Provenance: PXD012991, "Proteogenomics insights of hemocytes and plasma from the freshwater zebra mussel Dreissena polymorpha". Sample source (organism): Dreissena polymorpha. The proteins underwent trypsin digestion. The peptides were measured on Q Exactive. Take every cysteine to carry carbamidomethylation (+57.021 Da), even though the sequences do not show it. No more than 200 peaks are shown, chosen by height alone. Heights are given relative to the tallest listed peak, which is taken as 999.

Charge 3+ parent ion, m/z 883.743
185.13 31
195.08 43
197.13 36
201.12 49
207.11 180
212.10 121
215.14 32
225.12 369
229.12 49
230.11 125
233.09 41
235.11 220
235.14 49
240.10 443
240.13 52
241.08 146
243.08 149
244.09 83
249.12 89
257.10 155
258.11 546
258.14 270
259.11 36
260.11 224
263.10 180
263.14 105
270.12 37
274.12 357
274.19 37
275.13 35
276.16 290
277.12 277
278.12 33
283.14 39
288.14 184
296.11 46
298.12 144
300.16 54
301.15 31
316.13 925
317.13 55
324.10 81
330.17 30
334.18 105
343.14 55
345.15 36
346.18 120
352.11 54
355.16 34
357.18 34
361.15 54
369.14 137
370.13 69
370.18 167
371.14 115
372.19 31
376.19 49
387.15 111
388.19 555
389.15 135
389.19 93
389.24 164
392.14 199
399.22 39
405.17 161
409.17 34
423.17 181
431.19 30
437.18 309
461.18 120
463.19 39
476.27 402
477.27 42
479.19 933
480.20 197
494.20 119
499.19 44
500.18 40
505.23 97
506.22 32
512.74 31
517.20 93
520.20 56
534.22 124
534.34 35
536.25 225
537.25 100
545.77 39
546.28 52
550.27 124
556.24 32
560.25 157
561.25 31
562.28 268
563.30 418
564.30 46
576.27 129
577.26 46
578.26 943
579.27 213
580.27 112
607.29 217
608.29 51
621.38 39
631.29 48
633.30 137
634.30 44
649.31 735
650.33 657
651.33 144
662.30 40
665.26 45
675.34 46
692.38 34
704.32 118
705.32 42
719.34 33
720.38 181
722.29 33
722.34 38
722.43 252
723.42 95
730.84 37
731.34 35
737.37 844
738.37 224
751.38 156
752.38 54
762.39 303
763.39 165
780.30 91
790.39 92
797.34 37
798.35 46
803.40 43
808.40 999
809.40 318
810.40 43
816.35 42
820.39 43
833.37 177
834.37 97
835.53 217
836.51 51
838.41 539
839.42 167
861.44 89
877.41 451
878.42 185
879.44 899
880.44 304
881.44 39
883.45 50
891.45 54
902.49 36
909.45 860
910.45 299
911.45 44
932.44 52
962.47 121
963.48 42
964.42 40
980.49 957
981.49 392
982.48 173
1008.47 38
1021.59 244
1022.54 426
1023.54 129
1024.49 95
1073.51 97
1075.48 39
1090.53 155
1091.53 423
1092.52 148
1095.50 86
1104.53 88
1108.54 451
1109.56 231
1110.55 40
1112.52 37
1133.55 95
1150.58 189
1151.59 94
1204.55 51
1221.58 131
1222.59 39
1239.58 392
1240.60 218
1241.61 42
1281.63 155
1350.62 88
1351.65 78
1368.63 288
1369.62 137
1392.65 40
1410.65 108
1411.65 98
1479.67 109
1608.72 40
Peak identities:
y2 +EK	276.16
y3 +L	389.24
y4 +S	476.27
y5 +S	563.30
y6 +S	650.33
y7 +S	737.37
y8 +A	808.40
y9 +A	879.44
y10 +T	980.49
y11 +Q	1108.54
y12 +M	1239.58
y13 +E	1368.63
b2 +(ac)-LC	316.13
b3 +Y	479.19
b4 +V	578.26
b5 +A	649.31
b6 +L	762.39
b7 +D	877.41
b8 +F	1024.49
y2-H2O	258.14
y5-NH3	546.28
y8-H2O	790.39
y9-H2O	861.44
y10-H2O	962.47
y11-H2O	1090.53
y11-NH3	1091.53
y11-H2O++	545.77
y12-H2O	1221.58
y13-H2O	1350.62
y14-NH3	1479.67
y15-NH3	1608.72
b2-H2O	298.12
b3-H2O	461.18
b4-H2O	560.25
b5-H2O	631.29
a2	288.14
a4	550.27
internal AL	185.13
internal SL	201.12
internal QT-H2O	212.10
internal LD	229.12
internal QT	230.11
internal DF-CO	235.11
internal YV-CO	235.14
internal EQ-H2O	240.10
internal FE-CO	249.12
internal EQ	258.11
internal MQ	260.11
internal DF	263.10
internal YV	263.14
internal FE	277.12
internal QTA-H2O	283.14
internal CY-CO	296.11
internal ALD	300.16
internal QTA	301.15
internal CY	324.10
internal YVA	334.18
internal MQT-H2O	343.14
internal MQT	361.15
internal EQE-H2O	369.14
internal QEM-H2O	371.14
internal LDF	376.19
internal EQE	387.15
internal QEM	389.15
internal DFE	392.14
internal VALD	399.22
internal CYV	423.17
internal CYVA	494.20
internal LDFE	505.23
internal DFEQ	520.20
internal FEQE	534.22
internal EQ iso1	259.11
b2 iso1	317.13
y4 iso1	477.27
b3 iso1	480.20
y5 iso1	564.30
b4 iso1	579.27
b4 iso2	580.27
y7 iso1	738.37
b6 iso1	763.39
y8 iso1	809.40
y8 iso2	810.40
b7 iso1	878.42
y9 iso1	880.44
y9 iso2	881.44
y10-H2O iso1	963.48
y10 iso1	981.49
y11 iso1	1109.56
y11 iso2	1110.55
y12-H2O iso1	1222.59
y13 iso1	1369.62
Peptide call: (ac)-LCYVALDFEQEMQTAASSSSLEK (confidence 60%)
Measured neutral mass: 2648.207 Da